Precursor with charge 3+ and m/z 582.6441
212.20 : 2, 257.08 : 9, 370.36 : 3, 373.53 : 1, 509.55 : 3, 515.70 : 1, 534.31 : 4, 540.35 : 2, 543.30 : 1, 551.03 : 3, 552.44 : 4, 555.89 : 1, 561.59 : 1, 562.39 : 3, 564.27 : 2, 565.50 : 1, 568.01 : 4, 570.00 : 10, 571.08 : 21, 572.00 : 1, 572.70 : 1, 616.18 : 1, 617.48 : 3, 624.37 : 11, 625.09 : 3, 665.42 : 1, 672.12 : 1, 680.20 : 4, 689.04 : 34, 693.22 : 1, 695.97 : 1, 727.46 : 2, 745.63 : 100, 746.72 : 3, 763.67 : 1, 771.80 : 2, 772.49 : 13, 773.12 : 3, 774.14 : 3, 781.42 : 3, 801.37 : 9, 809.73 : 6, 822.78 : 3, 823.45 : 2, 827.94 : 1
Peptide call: [Carbamidomethyl]-AQLEFNQIKAEIER
Confidence: highly likely, 85%
Could also be: something else - less likely, 15%
Mass error: -0.2 ppm | Residues the ladder does not order: N6-K9, A10-R14
Fragment assignments: 257.08 b2; 370.36 b3; 551.03 y9^2+; 617.48 y5; 624.37 y10^2+; 689.04 y11^2+; 745.63 y6 or y12^2+; 801.37 y13-17^2+; 809.73 y13^2+

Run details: Organism of origin: Mus musculus. Proteins were proteolysed with trypsin. Setup: LTQ Orbitrap Elite, CID. Fragment tolerance: 0.5 m/z.